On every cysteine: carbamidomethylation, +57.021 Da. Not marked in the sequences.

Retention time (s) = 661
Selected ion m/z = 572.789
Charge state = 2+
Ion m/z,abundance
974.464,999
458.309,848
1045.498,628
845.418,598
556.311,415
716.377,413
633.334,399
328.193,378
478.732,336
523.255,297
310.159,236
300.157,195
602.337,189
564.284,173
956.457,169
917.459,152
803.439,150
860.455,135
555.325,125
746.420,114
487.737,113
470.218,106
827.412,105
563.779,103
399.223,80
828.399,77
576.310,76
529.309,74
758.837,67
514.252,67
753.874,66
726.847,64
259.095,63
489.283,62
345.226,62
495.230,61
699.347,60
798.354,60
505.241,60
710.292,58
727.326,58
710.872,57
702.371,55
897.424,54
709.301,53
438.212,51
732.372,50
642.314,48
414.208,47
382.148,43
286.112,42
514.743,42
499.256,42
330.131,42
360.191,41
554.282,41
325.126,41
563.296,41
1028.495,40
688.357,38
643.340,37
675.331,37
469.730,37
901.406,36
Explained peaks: 716.377 y6; 845.418 y7 +E; 974.464 y8 +E; 487.737 y8++; 300.157 b3 +GLE; 828.399 b7; 414.208 y4-NH3; 699.347 y6-NH3; 827.412 y7-H2O; 956.457 y8-H2O; 478.732 y8-H2O++; 563.779 parent-H2O++; 564.284 parent-NH3++
Likeliest peptide: GLEERENAAR
Conf.: 90%
Chemical formula: C45H77N17O18
Monoisotopic mass: 1143.5632 Da
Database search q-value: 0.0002
From protein: Radical SAM protein (HNV28_36575, A0A7Y4IRQ3)
Residues: 423-432
Taxon: Myxococcus xanthus
Neutral mass: 1143.563 Da
Order not fixed by the main ion series: G1-L2, R5-N7, A8-R10

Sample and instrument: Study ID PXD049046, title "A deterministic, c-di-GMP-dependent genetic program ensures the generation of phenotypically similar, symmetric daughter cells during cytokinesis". Species: Myxococcus xanthus. Recorded for this sample: material: cells; treatment: biotin 100 µM and cephalexin 35 µg/ml; time: 4 h; medium: 1% CTT liquid medium; extract: streptavidin enrichment of biotinylated proteins, on-bead tryptic digest. Enzyme used for proteolysis: trypsin. Instrument = Orbitrap Exploris 480; fragmentation = HCD.